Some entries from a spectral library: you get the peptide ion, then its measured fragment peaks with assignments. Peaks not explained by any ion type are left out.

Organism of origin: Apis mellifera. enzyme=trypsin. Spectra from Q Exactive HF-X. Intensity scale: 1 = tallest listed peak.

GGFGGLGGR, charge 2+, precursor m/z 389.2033
- Masse 115.05, Int. 0.030 b2+
- Masse 120.08, Int. 0.901 imm(F)
- Masse 158.09, Int. 0.034 y1-NH3+
- Masse 175.12, Int. 0.031 y1+
- Masse 177.10, Int. 0.080 internal-GF-CO
- Masse 205.10, Int. 0.055 internal-GF
- Masse 215.11, Int. 0.012 y2-NH3+
- Masse 232.14, Int. 0.023 y2+
- Masse 244.11, Int. 0.015 b3-H2O+
- Masse 262.12, Int. 0.055 b3+
- Masse 272.14, Int. 0.046 y3-NH3+
- Masse 289.16, Int. 0.168 y3+
- Masse 319.14, Int. 0.012 b4+
- Masse 385.22, Int. 0.012 y4-NH3+
- Masse 402.25, Int. 0.068 y4+
- Masse 442.24, Int. 0.015 y5-NH3+
- Masse 459.27, Int. 0.291 y5+
- Masse 499.26, Int. 0.031 y6-NH3+
- Masse 516.29, Int. 1.000 y6+
- Masse 663.36, Int. 0.054 y7+
Conf.: very high

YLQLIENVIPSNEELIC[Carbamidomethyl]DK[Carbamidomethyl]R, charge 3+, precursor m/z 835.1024
- Masse 101.07, Int. 0.075 imm(Q)
- Masse 136.08, Int. 0.073 imm(Y)
- Masse 175.12, Int. 0.014 y1+
- Masse 186.12, Int. 0.013 internal-NV-CO
- Masse 199.18, Int. 0.013 internal-LI-CO
- Masse 214.12, Int. 0.037 internal-NV
- Masse 227.18, Int. 0.010 internal-LI
- Masse 242.15, Int. 0.043 internal-LQ
- Masse 243.13, Int. 0.014 internal-IE
- Masse 244.09, Int. 0.042 internal-EN
- Masse 249.16, Int. 0.092 a2+
- Masse 277.15, Int. 0.061 b2+
- Masse 325.15, Int. 0.023 internal-ENV-H2O
- Masse 327.20, Int. 0.015 internal-NVI
- Masse 343.16, Int. 0.087 internal-ENV
- Masse 355.23, Int. 0.029 internal-LQL
- Masse 357.18, Int. 0.036 internal-IEN
- Masse 360.24, Int. 0.117 y2+
- Masse 405.21, Int. 0.134 b3+
- Masse 428.18, Int. 0.015 internal-PSNE
- Masse 456.25, Int. 0.052 internal-IENV
- Masse 490.30, Int. 0.014 a4+
- Masse 518.30, Int. 0.058 b4+
- Masse 557.22, Int. 0.021 internal-PSNEE
- Masse 631.38, Int. 0.015 b5+
- Masse 635.29, Int. 0.066 y4+
- Masse 670.30, Int. 0.014 internal-PSNEEL
- Masse 748.38, Int. 0.057 y5+
- Masse 861.46, Int. 0.051 y6+
- Masse 973.54, Int. 0.024 b8+
- Masse 990.50, Int. 0.047 y7+
- Masse 1119.55, Int. 0.028 y8+
- Masse 1233.59, Int. 0.015 y9+
- Masse 1320.62, Int. 0.054 y10+
- Masse 1399.66, Int. 0.045 y11-H2O+
- Masse 1417.67, Int. 1.000 y11+
- Masse 1530.76, Int. 0.161 y12+
Conf.: high